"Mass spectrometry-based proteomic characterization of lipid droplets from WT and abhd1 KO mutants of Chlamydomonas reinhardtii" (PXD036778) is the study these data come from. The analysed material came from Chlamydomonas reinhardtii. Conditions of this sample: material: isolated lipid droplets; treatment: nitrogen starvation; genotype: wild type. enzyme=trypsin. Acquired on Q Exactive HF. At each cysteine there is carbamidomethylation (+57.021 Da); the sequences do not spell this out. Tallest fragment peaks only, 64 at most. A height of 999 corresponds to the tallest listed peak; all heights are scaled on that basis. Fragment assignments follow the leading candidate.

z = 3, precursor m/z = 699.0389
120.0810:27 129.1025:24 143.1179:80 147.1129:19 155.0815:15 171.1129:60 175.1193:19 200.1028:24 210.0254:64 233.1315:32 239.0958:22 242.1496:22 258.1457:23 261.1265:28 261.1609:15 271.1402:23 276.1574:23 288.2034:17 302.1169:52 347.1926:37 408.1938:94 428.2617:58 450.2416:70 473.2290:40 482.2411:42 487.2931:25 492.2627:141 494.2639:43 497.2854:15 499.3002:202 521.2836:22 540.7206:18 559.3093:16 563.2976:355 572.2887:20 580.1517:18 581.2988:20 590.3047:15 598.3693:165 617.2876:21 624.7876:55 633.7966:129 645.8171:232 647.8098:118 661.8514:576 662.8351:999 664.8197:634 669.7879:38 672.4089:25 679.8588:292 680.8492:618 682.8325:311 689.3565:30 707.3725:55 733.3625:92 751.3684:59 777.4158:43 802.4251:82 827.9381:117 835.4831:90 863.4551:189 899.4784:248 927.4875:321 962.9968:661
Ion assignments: y1 147.1129, y2 276.1574, y3 347.1926, y4 494.2639, y5 581.2988, y14^2+ 777.4158, y15^2+ 827.9381, y16^2+ 863.4551, y18^2+ 927.4875, y19^2+ 962.9968, b2 171.1129, b3 242.1496, y1-H2O 129.1025, y2-H2O 258.1457, a2 143.1179, internal-AGA 200.1028, internal-AGAA 271.1402, immonium F 120.0810
First choice: AVAGAATSSTIRDLVTSFAEK
Estimated confidence: almost certain
Elemental formula: C90H151N25O32
Monoisotopic mass: 2094.0957 Da
Error: -0.4 ppm
Intensity explained: 22%
Backbone bonds with an ion: 10 of 20
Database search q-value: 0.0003
Protein match: Uncharacterized protein (CHLRE_07g338050v5, A8JCE9)
Location: 71-91
Species: Chlamydomonas reinhardtii
Neutral mass: 2094.095 Da
Order not fixed by the main ion series: A1-V2, G4-A5, S8-T16